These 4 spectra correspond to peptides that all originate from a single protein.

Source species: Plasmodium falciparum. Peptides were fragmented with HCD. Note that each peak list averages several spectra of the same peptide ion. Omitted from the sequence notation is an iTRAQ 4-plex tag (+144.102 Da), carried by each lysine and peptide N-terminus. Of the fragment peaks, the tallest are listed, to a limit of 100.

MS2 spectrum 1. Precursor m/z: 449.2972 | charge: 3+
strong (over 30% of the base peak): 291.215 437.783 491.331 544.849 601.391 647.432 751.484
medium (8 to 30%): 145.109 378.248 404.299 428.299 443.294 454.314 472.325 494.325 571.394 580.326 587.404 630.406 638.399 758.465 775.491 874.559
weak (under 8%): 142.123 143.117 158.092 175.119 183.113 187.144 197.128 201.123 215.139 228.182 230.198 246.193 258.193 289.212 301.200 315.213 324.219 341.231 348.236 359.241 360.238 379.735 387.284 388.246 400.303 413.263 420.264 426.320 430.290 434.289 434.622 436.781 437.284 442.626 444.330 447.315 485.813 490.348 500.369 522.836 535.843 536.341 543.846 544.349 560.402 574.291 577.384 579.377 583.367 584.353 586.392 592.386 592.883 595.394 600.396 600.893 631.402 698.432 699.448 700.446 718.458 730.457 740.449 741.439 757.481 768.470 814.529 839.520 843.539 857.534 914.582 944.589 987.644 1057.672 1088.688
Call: ITIVQSLKR, confident, 99%
Peak annotations: 145.109 (whole tag), 158.092 (y1-17), 175.119 (y1), 183.113 (SL-18 internal), 187.144 (TI-28 internal), 197.128 (TI-18 internal), 201.123 (SL internal), 215.139 (TI internal), 230.198 (a1), 258.193 (b1), 315.213 (y4-18^2+), 324.219 (y4^2+), 341.231 (b2-18), 359.241 (b2), 360.238 (b2 isotope), 379.735 (y5-17^2+), 388.246 (y5^2+), 430.290 (y2-17), 437.783 (y6^2+), 443.294 (p-18^3+), 444.330 (a3), 447.315 (y2), 454.314 (b3-18), 472.325 (b3), 485.813 (y7-17^2+), 494.325 (y7^2+), 535.843 (y8-18^2+), 536.341 (y8-17^2+), 544.849 (y8^2+), 560.402 (y3), 571.394 (b4), 577.384 (b8-18^2+), 586.392 (b8^2+), 630.406 (y4-17), 631.402 (y4-17 isotope), 647.432 (y4), 699.448 (b5), 757.481 (y5-18), 758.465 (y5-17), 768.470 (b6-18), 775.491 (y5), 857.534 (y6-17), 874.559 (y6), 987.644 (y7), 1088.688 (y8)

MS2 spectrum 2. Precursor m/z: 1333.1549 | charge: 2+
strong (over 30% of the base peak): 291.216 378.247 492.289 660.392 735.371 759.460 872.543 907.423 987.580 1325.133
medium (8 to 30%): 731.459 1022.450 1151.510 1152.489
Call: KNEVLNNSNNVEDGDNENSK, confident, 99%
Peak annotations: 291.216 (y1), 378.247 (y2), 492.289 (y3), 660.392 (b3), 731.459 (a4), 735.371 (y5), 759.460 (b4), 872.543 (b5), 907.423 (y7), 1022.450 (y8)

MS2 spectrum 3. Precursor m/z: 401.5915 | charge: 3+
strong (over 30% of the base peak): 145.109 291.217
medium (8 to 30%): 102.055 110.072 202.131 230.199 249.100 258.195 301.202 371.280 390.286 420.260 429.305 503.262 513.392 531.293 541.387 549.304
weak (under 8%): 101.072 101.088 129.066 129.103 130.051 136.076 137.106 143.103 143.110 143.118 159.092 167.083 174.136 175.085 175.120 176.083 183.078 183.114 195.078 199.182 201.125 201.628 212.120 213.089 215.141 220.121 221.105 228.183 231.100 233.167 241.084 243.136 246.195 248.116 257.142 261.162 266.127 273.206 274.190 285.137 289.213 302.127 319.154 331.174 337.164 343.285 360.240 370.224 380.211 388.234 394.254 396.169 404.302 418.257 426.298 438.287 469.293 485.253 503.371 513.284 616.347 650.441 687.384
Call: LIGLIEEK, confident, 99%
Peak annotations: 102.055 (Imm-E), 145.109 (whole tag), 201.628 (y2-18^2+), 215.141 (IE-28 internal), 230.199 (a1), 243.136 (IE internal), 258.195 (b1), 273.206 (y1-18), 274.190 (y1-17), 291.217 (y1), 343.285 (a2), 371.280 (b2), 420.260 (y2), 513.392 (a4), 531.293 (y3-18), 541.387 (b4), 549.304 (y3)

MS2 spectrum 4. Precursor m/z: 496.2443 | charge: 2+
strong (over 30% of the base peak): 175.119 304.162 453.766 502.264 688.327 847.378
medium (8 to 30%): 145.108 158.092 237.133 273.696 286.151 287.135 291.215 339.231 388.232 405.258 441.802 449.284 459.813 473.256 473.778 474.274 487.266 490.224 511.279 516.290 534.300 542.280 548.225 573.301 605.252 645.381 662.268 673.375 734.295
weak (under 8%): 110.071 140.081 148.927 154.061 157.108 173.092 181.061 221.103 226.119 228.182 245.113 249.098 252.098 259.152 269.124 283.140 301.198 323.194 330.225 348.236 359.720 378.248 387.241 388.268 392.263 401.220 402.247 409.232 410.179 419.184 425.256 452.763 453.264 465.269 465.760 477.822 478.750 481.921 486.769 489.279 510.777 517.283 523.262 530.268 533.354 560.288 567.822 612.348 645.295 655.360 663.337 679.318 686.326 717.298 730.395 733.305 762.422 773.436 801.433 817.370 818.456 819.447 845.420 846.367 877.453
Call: LEDADER, confident, 99%
Peak annotations: 145.108 (whole tag), 157.108 (y1-18), 158.092 (y1-17), 175.119 (y1), 286.151 (y2-18), 287.135 (y2-17), 304.162 (y2), 490.224 (y4), 502.264 (b3), 573.301 (b4), 605.252 (y5), 688.327 (b5), 734.295 (y6), 817.370 (b6)

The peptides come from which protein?
P-type sodium-transporting ATPase4 (ATP4, A0A143ZZK9).

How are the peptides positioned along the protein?
KNEVLNNSNNVEDGDNENSK (62-81), LEDADER (723-729), LIGLIEEK (788-795), ITIVQSLKR (847-855).

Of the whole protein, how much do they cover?
44 of the 1264 residues, or 3%.